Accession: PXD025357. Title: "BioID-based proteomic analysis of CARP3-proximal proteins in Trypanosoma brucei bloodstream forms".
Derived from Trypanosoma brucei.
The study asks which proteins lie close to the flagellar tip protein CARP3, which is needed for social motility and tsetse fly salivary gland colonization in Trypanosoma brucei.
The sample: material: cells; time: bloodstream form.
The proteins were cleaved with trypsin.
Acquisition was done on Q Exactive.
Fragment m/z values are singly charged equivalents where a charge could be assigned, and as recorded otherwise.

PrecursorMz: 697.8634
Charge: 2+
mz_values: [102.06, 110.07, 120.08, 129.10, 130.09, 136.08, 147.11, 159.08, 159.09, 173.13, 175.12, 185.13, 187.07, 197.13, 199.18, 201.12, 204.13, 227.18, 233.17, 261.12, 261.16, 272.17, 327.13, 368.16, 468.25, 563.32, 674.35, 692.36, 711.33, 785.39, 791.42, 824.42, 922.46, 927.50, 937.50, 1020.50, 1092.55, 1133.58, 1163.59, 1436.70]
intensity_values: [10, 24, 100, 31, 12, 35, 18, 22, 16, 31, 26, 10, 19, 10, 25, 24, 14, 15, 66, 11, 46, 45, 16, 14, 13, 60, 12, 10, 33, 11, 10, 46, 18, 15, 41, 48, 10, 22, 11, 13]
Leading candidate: DATGLLLNESFSK - 99%
Mods: none
Molecular formula: C61H99N15O22
Matched intensity: 36%
Backbone bonds with an ion: 6 of 12
Protein's organism: Trypanosoma brucei
Precursor neutral mass: 1393.712 Da
Assigned peaks: 120.08 immonium F | 824.42 y7 | 937.50 y8 | 711.33 y6 | 129.10 y1-H2O | 159.08 a2 | 187.07 b2 | 147.11 y1 | 327.13 b4-H2O | 468.25 y4 | 130.09 y1-NH3 | 102.06 immonium E